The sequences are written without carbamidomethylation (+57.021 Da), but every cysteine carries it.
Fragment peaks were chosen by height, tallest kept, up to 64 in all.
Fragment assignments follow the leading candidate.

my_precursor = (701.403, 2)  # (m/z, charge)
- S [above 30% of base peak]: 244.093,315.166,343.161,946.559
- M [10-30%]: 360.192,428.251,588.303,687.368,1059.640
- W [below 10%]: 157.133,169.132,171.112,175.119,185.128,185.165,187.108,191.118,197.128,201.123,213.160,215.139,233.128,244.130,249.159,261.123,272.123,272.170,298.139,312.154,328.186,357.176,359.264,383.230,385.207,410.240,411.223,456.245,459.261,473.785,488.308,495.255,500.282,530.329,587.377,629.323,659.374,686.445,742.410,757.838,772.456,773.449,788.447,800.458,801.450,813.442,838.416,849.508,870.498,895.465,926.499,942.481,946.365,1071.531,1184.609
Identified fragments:
y3	359.26
y4	488.31
y5	587.38
y6	686.45
y7	849.51
y8	946.56
y8++	473.79
y9	1059.64
y9++	530.33
b3	244.09
b4	343.16
b5	456.25
a4	315.17
a5	428.25
int VI-CO	185.17
int VI	213.16
int PY-CO	233.13
int PY	261.12
int GDV	272.12
int DVI	328.19
int PYV	360.19
int GDVI	385.21
int PYVV	459.26
int PYVVE	588.30
int PYVVEV	687.37
First choice: AGDVIPYVVEVLK 99%
PTMs: none
Formula: C66H108N14O19
Monoisotopic mass: 1400.7915 Da
Intensity explained: 72%
Backbone bonds with an ion: 8 of 12
Protein match: DNA ligase (ligA, O66880)
Species: Aquifex aeolicus
Observed mass: 1400.791 Da
Residues whose order the peaks leave open: A1-D3, V11-K13

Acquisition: In terms of species, the sample is from Aquifex aeolicus. The sample: strain: VF5; material: cells; medium: SME mineral medium with H2/CO2 and thiosulfate; time: late exponential phase; extract: soluble fraction. Proteolytic enzyme: trypsin. Precursors were fragmented using HCD; instrument: Q Exactive.